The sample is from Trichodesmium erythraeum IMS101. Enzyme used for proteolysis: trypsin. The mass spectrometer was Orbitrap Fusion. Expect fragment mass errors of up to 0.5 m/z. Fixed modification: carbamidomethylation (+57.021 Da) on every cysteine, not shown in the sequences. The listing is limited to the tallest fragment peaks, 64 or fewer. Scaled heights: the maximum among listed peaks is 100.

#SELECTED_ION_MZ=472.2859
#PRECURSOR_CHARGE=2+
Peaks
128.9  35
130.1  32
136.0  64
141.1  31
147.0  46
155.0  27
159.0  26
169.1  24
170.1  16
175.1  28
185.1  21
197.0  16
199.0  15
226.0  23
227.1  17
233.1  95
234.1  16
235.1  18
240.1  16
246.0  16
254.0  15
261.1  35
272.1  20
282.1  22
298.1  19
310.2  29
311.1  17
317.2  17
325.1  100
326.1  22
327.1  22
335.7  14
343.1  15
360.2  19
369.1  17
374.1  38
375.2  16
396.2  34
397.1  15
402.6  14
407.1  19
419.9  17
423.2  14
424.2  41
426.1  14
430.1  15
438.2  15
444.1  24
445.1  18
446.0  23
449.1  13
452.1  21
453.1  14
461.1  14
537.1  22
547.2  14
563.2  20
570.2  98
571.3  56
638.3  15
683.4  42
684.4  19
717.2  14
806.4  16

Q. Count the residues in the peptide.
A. The peptide has 9 residues.

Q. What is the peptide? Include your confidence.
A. M[+15.9949]ILPGVAVK
Certainty: 0.98
Lower-ranked matches: none

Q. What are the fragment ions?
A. y6 570.2, a2 233.1, y1 147.0, y7 683.4, b3 374.1, b2 261.1, y7 13C 684.4, y3 317.2, y2 246.0

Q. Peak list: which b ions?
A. b2 and b3.

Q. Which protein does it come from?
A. DUF3252 domain-containing protein (Tery_1164, Q116P9), residues 1 to 9.

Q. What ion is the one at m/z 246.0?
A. Identity of m/z 246.0: y2 - the last 2 residues (VK), charge 1+.

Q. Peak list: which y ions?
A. y1, y2, y3, y6 and y7.